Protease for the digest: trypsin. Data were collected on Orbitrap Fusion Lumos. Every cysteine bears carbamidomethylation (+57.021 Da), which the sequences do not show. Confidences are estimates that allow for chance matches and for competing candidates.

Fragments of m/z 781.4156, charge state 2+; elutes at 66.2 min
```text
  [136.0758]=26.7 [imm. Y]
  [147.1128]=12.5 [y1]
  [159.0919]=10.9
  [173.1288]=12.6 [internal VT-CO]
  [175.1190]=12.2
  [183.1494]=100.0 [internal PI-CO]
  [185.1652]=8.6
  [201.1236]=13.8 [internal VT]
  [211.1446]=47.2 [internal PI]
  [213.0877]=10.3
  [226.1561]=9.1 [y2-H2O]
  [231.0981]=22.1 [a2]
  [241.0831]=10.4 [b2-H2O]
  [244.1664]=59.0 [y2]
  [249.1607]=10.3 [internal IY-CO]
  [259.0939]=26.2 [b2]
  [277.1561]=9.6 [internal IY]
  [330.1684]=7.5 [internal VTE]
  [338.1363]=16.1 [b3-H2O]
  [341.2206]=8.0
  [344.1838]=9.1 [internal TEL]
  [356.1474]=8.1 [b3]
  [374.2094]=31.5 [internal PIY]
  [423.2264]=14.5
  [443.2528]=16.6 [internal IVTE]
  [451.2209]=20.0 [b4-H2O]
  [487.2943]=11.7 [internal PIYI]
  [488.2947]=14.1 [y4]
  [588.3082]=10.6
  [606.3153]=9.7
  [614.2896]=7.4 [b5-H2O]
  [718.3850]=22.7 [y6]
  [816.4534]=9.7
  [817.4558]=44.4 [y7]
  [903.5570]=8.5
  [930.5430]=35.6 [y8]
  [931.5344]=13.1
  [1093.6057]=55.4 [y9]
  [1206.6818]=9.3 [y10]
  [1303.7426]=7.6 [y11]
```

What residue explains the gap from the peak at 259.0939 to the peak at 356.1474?
Peak-to-peak difference 97.0535; matches proline (P), residue mass 97.0528.

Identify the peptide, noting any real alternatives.
- EEPIYIVTELMPK (prob. 99%)

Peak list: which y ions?
y1, y2, y4, y6, y7, y8, y9, y10 and y11.

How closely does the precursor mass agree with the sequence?
m/z calculated: 781.4127. Resulting error: +3.7 ppm.